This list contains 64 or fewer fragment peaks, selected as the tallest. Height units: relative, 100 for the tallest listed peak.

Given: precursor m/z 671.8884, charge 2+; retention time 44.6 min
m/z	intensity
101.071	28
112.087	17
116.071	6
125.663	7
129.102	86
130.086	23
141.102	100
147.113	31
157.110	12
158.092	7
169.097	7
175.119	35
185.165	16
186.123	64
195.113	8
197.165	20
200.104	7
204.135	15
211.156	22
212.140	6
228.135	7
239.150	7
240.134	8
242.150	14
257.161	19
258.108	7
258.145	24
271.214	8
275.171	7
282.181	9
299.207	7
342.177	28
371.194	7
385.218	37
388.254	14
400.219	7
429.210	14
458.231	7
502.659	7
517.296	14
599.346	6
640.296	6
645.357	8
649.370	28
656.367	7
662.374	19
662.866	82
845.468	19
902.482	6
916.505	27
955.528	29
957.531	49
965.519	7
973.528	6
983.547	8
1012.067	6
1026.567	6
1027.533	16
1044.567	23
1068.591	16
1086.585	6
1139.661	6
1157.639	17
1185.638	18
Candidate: [Carbamidomethyl]-KLQATVQELQK, 50%; alternatively K[Carbamidomethyl]LQATVQELQK, 35%
Species: Homo sapiens | Measured neutral mass: 1341.762 Da
Annotated peaks, taking the likeliest candidate: y1-H2O 129.102; b1 186.123; y1 147.113; b8 955.528; imm Q 101.071; y8 916.505; y2-NH3 258.145; y1-NH3 130.086; y9 1044.567; y2-H2O 257.161; y7 845.468; y10 1157.639; y9-NH3 1027.533; b9 1068.591; y3 388.254; y4 517.296; b2-NH3 282.181; a2 271.214; y5 645.357; b2 299.207; y2 275.171; internal QEL 371.194; internal QATV 400.219; y9-H2O 1026.567; b5 599.346

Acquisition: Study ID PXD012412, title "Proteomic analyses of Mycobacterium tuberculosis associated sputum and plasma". Species listed for the study: Mycobacterium tuberculosis and Homo sapiens. Experimental condition: extract: FASP tryptic digest. Proteolysis was carried out with trypsin. Acquisition details: instrument Q Exactive, fragmentation HCD.